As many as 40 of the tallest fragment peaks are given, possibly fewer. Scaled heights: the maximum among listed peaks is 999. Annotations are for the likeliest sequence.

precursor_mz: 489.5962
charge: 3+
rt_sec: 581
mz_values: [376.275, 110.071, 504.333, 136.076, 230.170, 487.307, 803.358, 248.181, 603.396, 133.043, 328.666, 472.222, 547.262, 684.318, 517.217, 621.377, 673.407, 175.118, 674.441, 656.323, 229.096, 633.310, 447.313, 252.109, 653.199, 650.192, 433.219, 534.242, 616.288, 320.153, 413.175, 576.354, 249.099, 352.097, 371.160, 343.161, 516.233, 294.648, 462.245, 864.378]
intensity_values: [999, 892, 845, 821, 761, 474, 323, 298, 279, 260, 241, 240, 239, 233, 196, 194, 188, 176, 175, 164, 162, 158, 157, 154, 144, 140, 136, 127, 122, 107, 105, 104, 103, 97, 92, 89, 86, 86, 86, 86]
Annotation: y1 376.275 | y2 504.333 | y4 674.441 | b5 534.242 | b6 633.310 | b8 864.378 | y2-NH3 487.307 | b2-NH3 249.099 | b5-H2O 516.233 | b5-NH3 517.217 | b6-NH3 616.288 | immonium H 110.071 | immonium C(cam) 133.043 | whole tag 230.170
Best candidate: QHGPNVC[Carbamidomethyl]AVQK[TMT6plex]
Probability: 0.99
Alternatives: -
Modifications: carbamidomethylation on C7 and a TMT 6/10/11-plex tag on K11
Molecular formula: C59[13C]4H104N19[15N]O18S
Error: +0.3 ppm
Share of listed intensity explained: 51%
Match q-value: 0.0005
Protein's organism: Homo sapiens
Residues the ladder does not order: Q1-N5

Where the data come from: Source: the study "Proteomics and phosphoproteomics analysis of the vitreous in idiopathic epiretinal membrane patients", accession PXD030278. Origin (species): Homo sapiens. The proteins were cleaved with trypsin. These are HCD spectra acquired on Orbitrap Exploris 480.